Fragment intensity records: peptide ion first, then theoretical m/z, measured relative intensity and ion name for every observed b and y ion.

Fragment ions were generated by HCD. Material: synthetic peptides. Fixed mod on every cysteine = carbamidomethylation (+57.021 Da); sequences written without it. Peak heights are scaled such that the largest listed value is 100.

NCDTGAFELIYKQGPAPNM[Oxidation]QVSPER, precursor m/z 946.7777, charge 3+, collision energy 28
  [175.12, 13%] <y1>
  [275.08, 100%] <b2>
  [390.11, 44%] <b3>
  [401.21, 27%] <y3>
  [488.25, 43%] <y4>
  [491.16, 28%] <b4>
  [537.26, 64%] <y9²⁺>
  [548.18, 11%] <b5>
  [587.31, 9%] <y5>
  [619.21, 21%] <b6>
  [621.30, 17%] <y11²⁺>
  [649.81, 16%] <y12²⁺>
  [713.84, 8%] <y13²⁺>
  [715.37, 13%] <y6>
  [766.28, 8%] <b7>
  [777.89, 36%] <y14²⁺>
  [859.42, 66%] <y15²⁺>
  [862.41, 11%] <y7>
  [895.33, 9%] <b8>
  [915.96, 34%] <y16²⁺>
  [972.50, 32%] <y17²⁺>
  [976.45, 4%] <y8>
  [1008.41, 13%] <b9>
  [1037.03, 25%] <y18²⁺>
  [1073.50, 47%] <y9>
  [1110.56, 37%] <y19²⁺>
  [1121.49, 11%] <b10>
  [1144.54, 6%] <y10>
  [1146.08, 13%] <y20²⁺>
  [1174.59, 26%] <y21²⁺>
  [1225.11, 18%] <y22²⁺>
  [1241.59, 24%] <y11>
  [1282.63, 31%] <y23²⁺>
  [1298.62, 35%] <y12>
  [1426.67, 16%] <y13>
  [1554.77, 5%] <y14>

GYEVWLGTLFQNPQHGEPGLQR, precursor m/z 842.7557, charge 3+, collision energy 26
  [175.12, 5%] <y1>
  [221.09, 26%] <b2>
  [303.18, 2%] <y2>
  [350.13, 46%] <b3>
  [447.23, 1%] <y8²⁺>
  [449.20, 19%] <b4>
  [559.79, 6%] <y10²⁺>
  [570.34, 18%] <y5>
  [616.81, 5%] <y11²⁺>
  [635.28, 15%] <b5>
  [680.84, 5%] <y12²⁺>
  [699.38, 3%] <y6>
  [748.37, 14%] <b6>
  [754.37, 23%] <y13²⁺>
  [756.40, 12%] <y7>
  [805.39, 4%] <b7>
  [810.92, 13%] <y14²⁺>
  [861.44, 14%] <y15²⁺>
  [889.95, 100%] <y16²⁺>
  [893.46, 5%] <y8>
  [946.49, 46%] <y17²⁺>
  [1021.52, 3%] <y9>
  [1039.53, 45%] <y18²⁺>
  [1089.07, 9%] <y19²⁺>
  [1118.57, 11%] <y10>
  [1153.59, 3%] <y20²⁺>
  [1232.61, 4%] <y11>
  [1360.67, 2%] <y12>

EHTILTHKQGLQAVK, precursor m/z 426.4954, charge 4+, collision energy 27
  [147.11, 68%] <y1>
  [159.11, 5%] <y3²⁺>
  [223.14, 6%] <y4²⁺>
  [246.18, 24%] <y2>
  [267.11, 62%] <b2>
  [279.68, 5%] <y5²⁺>
  [317.22, 74%] <y3>
  [336.87, 22%] <y9³⁺>
  [368.16, 14%] <b3>
  [370.55, 17%] <y10³⁺>
  [408.25, 16%] <y11³⁺>
  [420.23, 13%] <b11³⁺>
  [436.27, 29%] <y8²⁺>
  [445.28, 73%] <y4>
  [445.94, 15%] <y12³⁺>
  [479.62, 65%] <y13³⁺>
  [481.24, 34%] <b4>
  [486.60, 8%] <b13³⁺>
  [504.80, 100%] <y9²⁺>
  [519.62, 16%] <b14³⁺>
  [525.31, 16%] <y14³⁺>
  [555.32, 92%] <y10²⁺>
  [594.32, 17%] <b5>
  [611.87, 85%] <y11²⁺>
  [615.38, 9%] <y6>
  [629.85, 6%] <b11²⁺>
  [729.40, 10%] <b13²⁺>
  [743.44, 10%] <y7>
  [871.54, 12%] <y8>

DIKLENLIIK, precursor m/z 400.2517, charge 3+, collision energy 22
  [147.11, 30%] <y1>
  [187.14, 5%] <y3²⁺>
  [229.12, 15%] <b2>
  [243.69, 7%] <y4²⁺>
  [260.20, 51%] <y2>
  [300.17, 3%] <b5²⁺>
  [300.71, 2%] <y5²⁺>
  [373.28, 53%] <y3>
  [421.77, 2%] <y7²⁺>
  [485.82, 100%] <y8²⁺>
  [542.36, 5%] <y9²⁺>
  [599.34, 12%] <b5>
  [600.41, 19%] <y5>
  [713.38, 34%] <b6>
  [729.45, 4%] <y6>
  [826.47, 12%] <b7>
  [842.53, 6%] <y7>
  [939.55, 2%] <b8>